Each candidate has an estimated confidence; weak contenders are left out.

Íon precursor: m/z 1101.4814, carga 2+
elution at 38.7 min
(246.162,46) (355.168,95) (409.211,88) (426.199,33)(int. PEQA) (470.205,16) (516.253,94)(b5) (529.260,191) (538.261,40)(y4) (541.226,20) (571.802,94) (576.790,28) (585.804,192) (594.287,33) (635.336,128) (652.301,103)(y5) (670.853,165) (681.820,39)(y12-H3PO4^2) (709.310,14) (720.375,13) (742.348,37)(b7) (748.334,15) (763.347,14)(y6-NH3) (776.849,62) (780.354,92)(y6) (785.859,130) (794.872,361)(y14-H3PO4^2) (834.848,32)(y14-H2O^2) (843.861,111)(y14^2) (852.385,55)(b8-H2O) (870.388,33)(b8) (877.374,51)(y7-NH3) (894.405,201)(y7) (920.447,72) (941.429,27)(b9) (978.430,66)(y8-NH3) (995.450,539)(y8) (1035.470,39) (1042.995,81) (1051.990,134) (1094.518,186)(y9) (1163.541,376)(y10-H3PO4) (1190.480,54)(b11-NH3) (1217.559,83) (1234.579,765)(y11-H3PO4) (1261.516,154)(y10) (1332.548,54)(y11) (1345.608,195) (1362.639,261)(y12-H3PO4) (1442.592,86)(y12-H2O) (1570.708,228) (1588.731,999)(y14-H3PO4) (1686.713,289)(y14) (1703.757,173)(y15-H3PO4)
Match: LVGMDPEQAS[Phospho]VTNQNEYAR
Match probability: 99%
Also possible: none
PTMs: phosphorylation on S10; Chemical formula: C88H141N26O36PS; Precursor mass error: +1.0 ppm; Backbone bonds with an ion: 10 of 18; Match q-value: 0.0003; Order taken from the database: L1-D5, P6-E7, E16-R19

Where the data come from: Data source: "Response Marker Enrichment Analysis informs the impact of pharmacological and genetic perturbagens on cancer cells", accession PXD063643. Species: Homo sapiens. Experimental condition: strain: P31/FUJ; material: acute myeloid leukaemia cell line cells; health: acute myeloid leukaemia; treatment: cytarabine; dose: 2 µM; time: 24 h; extract: phosphopeptide enrichment (TiO2). Proteolysis was carried out with trypsin. Tandem mass spectra were obtained on Q Exactive.